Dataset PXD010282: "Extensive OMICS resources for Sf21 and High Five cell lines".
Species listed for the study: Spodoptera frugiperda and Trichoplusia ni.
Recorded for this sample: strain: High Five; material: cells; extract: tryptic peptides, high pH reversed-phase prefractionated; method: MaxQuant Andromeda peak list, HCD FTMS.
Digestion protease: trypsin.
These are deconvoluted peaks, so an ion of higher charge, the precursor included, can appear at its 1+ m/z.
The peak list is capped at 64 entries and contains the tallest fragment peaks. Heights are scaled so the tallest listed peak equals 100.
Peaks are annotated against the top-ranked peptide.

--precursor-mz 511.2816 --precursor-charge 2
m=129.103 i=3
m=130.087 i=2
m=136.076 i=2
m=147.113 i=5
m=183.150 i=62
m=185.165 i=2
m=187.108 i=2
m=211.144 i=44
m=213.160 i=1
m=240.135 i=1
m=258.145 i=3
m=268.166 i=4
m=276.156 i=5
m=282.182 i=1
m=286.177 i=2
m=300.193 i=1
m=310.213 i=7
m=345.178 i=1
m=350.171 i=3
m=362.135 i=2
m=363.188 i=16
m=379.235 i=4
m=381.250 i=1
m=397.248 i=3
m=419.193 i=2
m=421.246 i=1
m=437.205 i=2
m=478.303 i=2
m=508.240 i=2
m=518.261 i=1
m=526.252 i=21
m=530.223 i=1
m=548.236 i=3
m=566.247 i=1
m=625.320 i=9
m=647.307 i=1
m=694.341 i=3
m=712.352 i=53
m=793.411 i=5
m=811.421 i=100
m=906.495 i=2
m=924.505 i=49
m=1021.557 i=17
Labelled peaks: 129.103 y1-H2O, 130.087 y1-NH3, 136.076 imm. Y, 147.113 y1, 183.150 a2, 185.165 internal LV-CO, 187.108 internal VS, 211.144 b2, 213.160 internal LV, 258.145 y2-H2O, 268.166 internal VSV-H2O, 276.156 y2, 282.182 internal LVS-H2O, 286.177 internal VSV, 300.193 internal LVS, 310.213 b3, 345.178 y3-H2O, 350.171 internal SVY, 363.188 y3, 379.235 b4-H2O, 397.248 b4, 437.205 internal SVYS, 478.303 b5-H2O, 508.240 y4-H2O, 526.252 y4, 625.320 y5, 694.341 y6-H2O, 712.352 y6, 793.411 y7-H2O, 811.421 y7, 906.495 y8-H2O, 924.505 y8, 1021.557 prec
Match: PLVSVYSEK (prob. 0.99)
PTMs: none
Molecular formula: C47H76N10O15
Mass error: -0.5 ppm
Cleavages seen: 8 of 8
From protein: 60S ribosomal protein L4 (LOC113508986, A0A7E5X5U8)
Protein's organism: Trichoplusia ni
Measured neutral mass: 1020.549 Da
Order not fixed by the main ion series: none